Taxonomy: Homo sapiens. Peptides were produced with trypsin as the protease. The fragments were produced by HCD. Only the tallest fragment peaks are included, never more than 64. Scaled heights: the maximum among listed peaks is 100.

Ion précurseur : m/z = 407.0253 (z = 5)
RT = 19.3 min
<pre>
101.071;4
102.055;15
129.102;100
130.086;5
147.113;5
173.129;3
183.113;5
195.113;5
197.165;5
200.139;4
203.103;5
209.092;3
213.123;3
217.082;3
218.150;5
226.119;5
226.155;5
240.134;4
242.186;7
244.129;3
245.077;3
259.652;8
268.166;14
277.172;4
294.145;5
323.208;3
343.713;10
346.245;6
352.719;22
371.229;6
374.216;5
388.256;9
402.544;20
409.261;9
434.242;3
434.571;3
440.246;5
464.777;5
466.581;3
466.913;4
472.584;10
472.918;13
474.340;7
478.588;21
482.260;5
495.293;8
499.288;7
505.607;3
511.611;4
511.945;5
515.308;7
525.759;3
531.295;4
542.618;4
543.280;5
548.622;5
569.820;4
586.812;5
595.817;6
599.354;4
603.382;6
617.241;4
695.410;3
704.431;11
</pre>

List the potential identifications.
1. KIEQVDKEDEITEKKAK | very high

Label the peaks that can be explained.
- immonium Q, 101.071
- immonium E, 102.055
- y1-H2O, 129.102
- y1-NH3, 130.086
- y1, 147.113
- y2-H2O, 200.139
- y2, 218.150
- b2, 242.186
- y6-H2O²⁺, 343.713
- y3, 346.245
- y6²⁺, 352.719
- b3, 371.229
- y7²⁺, 409.261
- y11³⁺, 440.246
- y8-H2O²⁺, 464.777
- y4, 474.340
- y12³⁺, 478.588
- b4-NH3, 482.260
- b4, 499.288
- y13³⁺, 511.611
- y13³⁺ isotope, 511.945
- y9²⁺, 531.295
- b9²⁺, 543.280
- y10-H2O²⁺, 586.812
- y10²⁺, 595.817
- y5, 603.382
- y6, 704.431

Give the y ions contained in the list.
y1, y2, y3, y4, y5, y6, y7, y9, y10, y11, y12 and y13.